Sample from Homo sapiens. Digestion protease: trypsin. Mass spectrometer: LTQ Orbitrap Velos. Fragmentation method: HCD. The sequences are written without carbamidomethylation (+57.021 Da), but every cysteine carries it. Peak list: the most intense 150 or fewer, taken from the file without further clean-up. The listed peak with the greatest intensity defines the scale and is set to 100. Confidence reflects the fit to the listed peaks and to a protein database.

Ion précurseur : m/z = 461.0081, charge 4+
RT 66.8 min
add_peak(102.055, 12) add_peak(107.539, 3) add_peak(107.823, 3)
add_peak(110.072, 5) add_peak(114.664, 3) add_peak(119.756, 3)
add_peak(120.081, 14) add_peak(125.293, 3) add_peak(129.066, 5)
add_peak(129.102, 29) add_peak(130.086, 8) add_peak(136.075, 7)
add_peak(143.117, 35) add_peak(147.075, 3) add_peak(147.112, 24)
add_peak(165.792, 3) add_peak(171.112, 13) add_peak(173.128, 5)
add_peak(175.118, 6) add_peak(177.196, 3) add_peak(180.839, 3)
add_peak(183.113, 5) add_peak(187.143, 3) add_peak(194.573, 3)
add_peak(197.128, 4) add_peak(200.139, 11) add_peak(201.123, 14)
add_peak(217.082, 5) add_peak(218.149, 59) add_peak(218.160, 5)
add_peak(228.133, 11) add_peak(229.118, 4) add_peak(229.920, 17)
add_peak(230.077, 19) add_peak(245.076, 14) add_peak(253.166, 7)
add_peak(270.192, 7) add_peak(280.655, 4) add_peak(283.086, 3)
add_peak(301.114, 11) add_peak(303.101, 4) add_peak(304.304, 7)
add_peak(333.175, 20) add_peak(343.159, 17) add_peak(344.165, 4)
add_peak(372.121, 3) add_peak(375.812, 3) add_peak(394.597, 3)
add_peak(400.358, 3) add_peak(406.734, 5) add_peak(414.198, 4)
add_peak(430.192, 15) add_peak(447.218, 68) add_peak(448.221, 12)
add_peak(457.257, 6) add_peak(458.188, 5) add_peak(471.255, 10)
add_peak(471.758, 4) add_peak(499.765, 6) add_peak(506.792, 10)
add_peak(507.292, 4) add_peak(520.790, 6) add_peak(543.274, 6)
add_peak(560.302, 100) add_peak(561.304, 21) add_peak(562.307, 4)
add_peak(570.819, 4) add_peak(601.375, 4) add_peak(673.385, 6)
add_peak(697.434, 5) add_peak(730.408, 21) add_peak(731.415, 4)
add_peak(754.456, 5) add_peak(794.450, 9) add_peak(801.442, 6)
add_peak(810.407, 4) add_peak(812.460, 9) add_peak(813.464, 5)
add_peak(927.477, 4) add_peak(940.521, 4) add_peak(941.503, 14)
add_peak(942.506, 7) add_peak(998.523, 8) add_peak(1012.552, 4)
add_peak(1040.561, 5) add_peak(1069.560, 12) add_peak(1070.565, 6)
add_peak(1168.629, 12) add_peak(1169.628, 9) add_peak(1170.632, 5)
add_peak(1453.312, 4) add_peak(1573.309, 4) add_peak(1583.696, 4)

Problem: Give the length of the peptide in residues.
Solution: 17 residues long.

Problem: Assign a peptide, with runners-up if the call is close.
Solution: IRKEGLDEVAGIINDAK
Confidence: confident, 99%

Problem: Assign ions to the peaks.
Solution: y(1)+ = 147.11, y(2)+ = 218.15, y(3)+ = 333.18, y(4)+ = 447.22, y(5)+ = 560.30, y(5)++ = 280.66, y(6)+ = 673.39, y(7)+ = 730.41, y(8)+ = 801.44, b(2)+ = 270.19, b(6)+ = 697.43, b(7)+ = 812.46, b(7)++ = 406.73, b(8)+ = 941.50, b(8)++ = 471.26, b(9)+ = 1040.56, b(9)++ = 520.79, b(11)+ = 1168.63, y(1)-H2O+ = 129.10, y(1)-NH3+ = 130.09, y(2)-H2O+ = 200.14, y(2)-NH3+ = 201.12, y(4)-NH3+ = 430.19, y(5)-NH3+ = 543.27, b(2)-NH3+ = 253.17, b(7)-H2O+ = 794.45, int(AG) = 129.07, int(GL-CO) = 143.12, int(GL) = 171.11, int(DE-CO) = 217.08, int(IN) = 228.13, int(LD) = 229.12, int(ND) = 230.08, int(DE) = 245.08, int(NDA) = 301.11, int(IND) = 343.16, int(INDA) = 414.20, immonium E = 102.06, int(IND) 13C = 344.17, y(4)+ 13C = 448.22, b(8)++ 13C = 471.76, y(5)+ 13C = 561.30, y(5)+ 13C2 = 562.31, y(7)+ 13C = 731.42, b(7)+ 13C = 813.46, b(8)+ 13C = 942.51, b(11)+ 13C = 1169.63, b(11)+ 13C2 = 1170.63